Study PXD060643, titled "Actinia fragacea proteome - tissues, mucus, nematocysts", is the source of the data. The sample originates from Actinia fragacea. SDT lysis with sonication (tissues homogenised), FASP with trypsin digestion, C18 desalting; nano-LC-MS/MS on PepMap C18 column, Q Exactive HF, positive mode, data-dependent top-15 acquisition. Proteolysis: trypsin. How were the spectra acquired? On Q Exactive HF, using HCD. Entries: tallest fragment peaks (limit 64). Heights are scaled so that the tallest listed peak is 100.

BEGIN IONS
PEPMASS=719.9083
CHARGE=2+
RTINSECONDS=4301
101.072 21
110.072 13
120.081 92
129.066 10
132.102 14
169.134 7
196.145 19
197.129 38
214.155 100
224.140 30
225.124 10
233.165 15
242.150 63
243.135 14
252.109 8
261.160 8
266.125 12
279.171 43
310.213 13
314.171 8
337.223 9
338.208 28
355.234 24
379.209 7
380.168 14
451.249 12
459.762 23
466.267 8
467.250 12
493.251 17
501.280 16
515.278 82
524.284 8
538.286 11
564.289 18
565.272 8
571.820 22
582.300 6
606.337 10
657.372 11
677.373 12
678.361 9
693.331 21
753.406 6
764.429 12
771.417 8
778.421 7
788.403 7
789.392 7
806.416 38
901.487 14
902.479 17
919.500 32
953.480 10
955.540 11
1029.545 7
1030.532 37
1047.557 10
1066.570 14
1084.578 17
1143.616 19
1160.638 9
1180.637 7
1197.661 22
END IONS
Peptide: QLIEALNHQLFI
Confidence in the match: near certain, 99%
Theoretical neutral mass: 1437.7980 Da; Precursor error: +2.8 ppm; Bonds covered: 9 of 11; Protein match: Spectrin beta chain (LOC116290061, A0A6P8HCV3); Location: 1209-1220; Neutral mass: 1437.802 Da; Peptide ends: one end was not made by the enzyme; Order not fixed by the main ion series: Q1-L2, A5-L6
Identified fragments:
y1+ 132.102
y2+ 279.171
y5+ 657.372
y6+ 771.417
y8+ 955.540
y9+ 1084.578
y10+ 1197.661
b2+ 242.150
b3+ 355.234
b8+ 919.500
b9+ 1047.557
b9++ 524.284
b10+ 1160.638
y2-H2O+ 261.160
y9-H2O+ 1066.570
y10-NH3+ 1180.637
b2-H2O+ 224.140
b2-NH3+ 225.124
b3-H2O+ 337.223
b3-NH3+ 338.208
b4-H2O+ 466.267
b4-NH3+ 467.250
b5-NH3+ 538.286
b7-H2O+ 764.429
b8-H2O+ 901.487
b8-NH3+ 902.479
b8-H2O++ 451.249
b9-H2O+ 1029.545
b9-NH3+ 1030.532
b9-H2O++ 515.278
b10-NH3+ 1143.616
b10-H2O++ 571.820
a1+ 101.072
a2+ 214.155
internal IE 243.135
internal NH 252.109
internal HQ 266.125
internal IEA 314.171
internal HQL 379.209
internal NHQ 380.168
internal LNHQ 493.251
Imm-H 110.072
Imm-F 120.081